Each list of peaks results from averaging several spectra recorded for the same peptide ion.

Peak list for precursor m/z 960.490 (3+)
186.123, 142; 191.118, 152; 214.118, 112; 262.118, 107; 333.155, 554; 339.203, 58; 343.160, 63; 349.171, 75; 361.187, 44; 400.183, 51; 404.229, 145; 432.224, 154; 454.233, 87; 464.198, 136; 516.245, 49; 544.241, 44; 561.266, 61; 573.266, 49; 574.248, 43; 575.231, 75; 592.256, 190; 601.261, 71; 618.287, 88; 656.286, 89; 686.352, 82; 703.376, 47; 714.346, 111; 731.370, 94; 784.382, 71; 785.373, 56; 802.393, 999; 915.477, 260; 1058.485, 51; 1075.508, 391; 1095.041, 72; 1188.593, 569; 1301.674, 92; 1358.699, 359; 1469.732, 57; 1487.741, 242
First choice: VC[+57.0215]GLFAR[+0.9840]RAFNVEGILC[+57.0215]LPIQDSDK (confidence 50%); else VC[+57.0215]GLFARR[+0.9840]AFNVEGILC[+57.0215]LPIQDSDK (confidence 35%); else another sequence or form (confidence 15%)
The doubt is over which residue is modified.
Protein: Acetolactate synthase isozyme 1 small subunit (ilvN, P0ADF8)
Residues: 25-49
Species: Escherichia coli
Marked peaks (best match):
| m/z | ion |
|---|---|
| 349.171 | y3 |
| 464.198 | y4 |
| 592.256 | y5 |
| 802.393 | y7 |
| 915.477 | y8 |
| 1075.508 | y9 |
| 1188.593 | y10 |
| 1301.674 | y11 |
| 1358.699 | y12 |
| 1487.741 | y13 |
| 574.248 | y5-H2O |
| 575.231 | y5-NH3 |
| 784.382 | y7-H2O |
| 785.373 | y7-NH3 |
| 1058.485 | y9-NH3 |
| 1469.732 | y13-H2O |
| 186.123 | int. NV-CO |
| 214.118 | int. NV |
| 262.118 | int. FN |
| 333.155 | int. AFN |
| 339.203 | int. PIQ |
| 343.160 | int. NVE |
| 361.187 | int. FNV |
| 400.183 | int. NVEG |
| 432.224 | int. AFNV |
| 454.233 | int. PIQD |
| 656.286 | int. PIQDSD |

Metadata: The sample material stems from Escherichia coli. Precursors were fragmented using HCD.